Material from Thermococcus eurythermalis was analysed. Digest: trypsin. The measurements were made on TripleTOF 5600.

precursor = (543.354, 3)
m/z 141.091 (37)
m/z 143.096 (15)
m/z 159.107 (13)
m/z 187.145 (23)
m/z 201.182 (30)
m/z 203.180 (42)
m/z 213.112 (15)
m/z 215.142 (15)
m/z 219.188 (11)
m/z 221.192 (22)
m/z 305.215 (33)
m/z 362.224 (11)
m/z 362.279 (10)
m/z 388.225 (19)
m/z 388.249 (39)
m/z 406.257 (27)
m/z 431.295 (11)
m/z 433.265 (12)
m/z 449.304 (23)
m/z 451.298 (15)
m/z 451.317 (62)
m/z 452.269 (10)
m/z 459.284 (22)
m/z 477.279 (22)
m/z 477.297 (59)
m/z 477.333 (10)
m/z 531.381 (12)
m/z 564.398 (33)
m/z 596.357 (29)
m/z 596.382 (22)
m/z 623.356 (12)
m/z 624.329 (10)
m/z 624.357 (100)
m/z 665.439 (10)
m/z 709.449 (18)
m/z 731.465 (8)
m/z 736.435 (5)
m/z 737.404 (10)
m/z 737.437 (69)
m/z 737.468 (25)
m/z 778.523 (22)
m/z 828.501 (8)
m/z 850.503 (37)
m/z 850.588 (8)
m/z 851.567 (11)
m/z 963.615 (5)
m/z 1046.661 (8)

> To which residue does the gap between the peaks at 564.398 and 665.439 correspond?
Peak-to-peak difference 101.041; matches threonine (T), residue mass 101.048.

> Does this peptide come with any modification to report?
Yes, report an iTRAQ 8-plex tag on the N-terminus and an iTRAQ 8-plex tag on K9.

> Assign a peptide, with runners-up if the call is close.
1) (+304.21)-TAFLLLTLK(+304.21) (99%)

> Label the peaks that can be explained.
406.257 is b1, 449.304 is a2, 451.317 is y1, 459.284 is b2-H2O, 477.297 is b2, 564.398 is y2, 596.382 is a3, 624.357 is b3, 665.439 is y3, 709.449 is a4, 737.437 is b4, 778.523 is y4, 850.503 is b5, 963.615 is b6, 1046.661 is b7-H2O

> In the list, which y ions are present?
y1, y2, y3 and y4.

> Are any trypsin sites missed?
No, none.